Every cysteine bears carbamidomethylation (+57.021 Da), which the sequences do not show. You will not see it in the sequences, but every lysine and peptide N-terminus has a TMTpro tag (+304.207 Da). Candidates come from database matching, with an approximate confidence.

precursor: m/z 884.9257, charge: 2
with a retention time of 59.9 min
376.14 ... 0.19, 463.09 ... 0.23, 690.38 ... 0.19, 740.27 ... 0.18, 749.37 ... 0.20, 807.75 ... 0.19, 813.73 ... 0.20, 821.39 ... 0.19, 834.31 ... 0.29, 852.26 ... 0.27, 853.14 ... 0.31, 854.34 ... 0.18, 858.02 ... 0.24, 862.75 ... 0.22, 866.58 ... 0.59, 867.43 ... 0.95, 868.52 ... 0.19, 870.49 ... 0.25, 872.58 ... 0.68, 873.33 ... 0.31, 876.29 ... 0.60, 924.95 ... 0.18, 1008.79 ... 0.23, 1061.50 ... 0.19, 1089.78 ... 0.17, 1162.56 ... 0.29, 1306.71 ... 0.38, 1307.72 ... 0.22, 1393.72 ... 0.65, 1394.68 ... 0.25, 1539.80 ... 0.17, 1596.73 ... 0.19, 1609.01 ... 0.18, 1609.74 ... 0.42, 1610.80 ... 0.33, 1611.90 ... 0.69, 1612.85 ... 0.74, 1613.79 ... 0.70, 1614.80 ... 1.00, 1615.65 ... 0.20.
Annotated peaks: 376.14 -> b1; 463.09 -> b2; 690.38 -> y6 or b5-H2O; 821.39 -> b6; 834.31 -> y8; 876.29 -> precursor-H2O++; 1061.50 -> y10; 1162.56 -> y11; 1306.71 -> y13; 1307.72 -> y13 isotope; 1393.72 -> y14; 1394.68 -> y14 isotope
Candidates:
1) ASGSTLNSGSGNCPR | 0.99
Modified residues: only the fixed ones | Monoisotopic mass: 1767.8495 Da | Bond coverage: 6 of 14 | Protein's organism: Homo sapiens | Order not fixed by the main ion series: G3-S4, S8-R15

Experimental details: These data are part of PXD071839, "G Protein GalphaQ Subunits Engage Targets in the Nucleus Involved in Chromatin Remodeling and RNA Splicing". Species sampled: Homo sapiens. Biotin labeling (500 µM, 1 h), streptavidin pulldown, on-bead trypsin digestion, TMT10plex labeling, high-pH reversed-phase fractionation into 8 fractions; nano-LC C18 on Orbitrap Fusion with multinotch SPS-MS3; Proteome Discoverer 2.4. The sample: strain: HEK293A; material: cells; extract: streptavidin pulldown of biotinylated proteins; multiplexed conditions: Galphaq(Q209L)-TurboID, Galphaq(wild type)-TurboID, TurboID-CaaX control. The enzyme used for digestion was trypsin. Acquired on Orbitrap Fusion with CID. Fragment m/z values are accurate only to about 0.5.